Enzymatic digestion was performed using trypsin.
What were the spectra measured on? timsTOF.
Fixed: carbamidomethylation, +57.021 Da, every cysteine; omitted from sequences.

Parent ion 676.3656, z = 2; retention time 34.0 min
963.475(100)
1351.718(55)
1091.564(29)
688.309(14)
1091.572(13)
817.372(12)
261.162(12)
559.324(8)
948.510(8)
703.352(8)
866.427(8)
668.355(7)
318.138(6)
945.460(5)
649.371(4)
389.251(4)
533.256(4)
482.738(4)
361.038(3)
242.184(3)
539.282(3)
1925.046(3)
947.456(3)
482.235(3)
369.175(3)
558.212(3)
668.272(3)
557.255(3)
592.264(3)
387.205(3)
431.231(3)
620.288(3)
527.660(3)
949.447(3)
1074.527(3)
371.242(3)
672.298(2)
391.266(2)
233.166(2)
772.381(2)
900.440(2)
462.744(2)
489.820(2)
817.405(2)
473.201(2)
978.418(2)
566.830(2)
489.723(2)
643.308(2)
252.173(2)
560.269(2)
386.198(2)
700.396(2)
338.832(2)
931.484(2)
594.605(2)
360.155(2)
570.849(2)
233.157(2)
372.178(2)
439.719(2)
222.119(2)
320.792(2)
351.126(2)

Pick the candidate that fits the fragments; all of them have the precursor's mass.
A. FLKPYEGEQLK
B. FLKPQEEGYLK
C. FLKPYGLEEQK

C = FLKPYGLEEQK. b and y ions matched: 9 for A, 6 for B and 11 for C.

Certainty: 0.99
Annotated peaks:
963.475 → y8
1351.718 → p
1091.572 → y9
261.162 → b2
948.510 → b8
703.352 → y6
866.427 → y7
945.460 → y8-H2O
649.371 → b5
389.251 → b3
533.256 → y4
242.184 → internal-LK
539.282 → b9^2
482.235 → y8^2
1074.527 → y9-NH3
371.242 → b3-H2O
233.166 → a2
560.269 → internal-PYGLE
386.198 → y3-H2O
931.484 → b8-NH3
372.178 → internal-LEE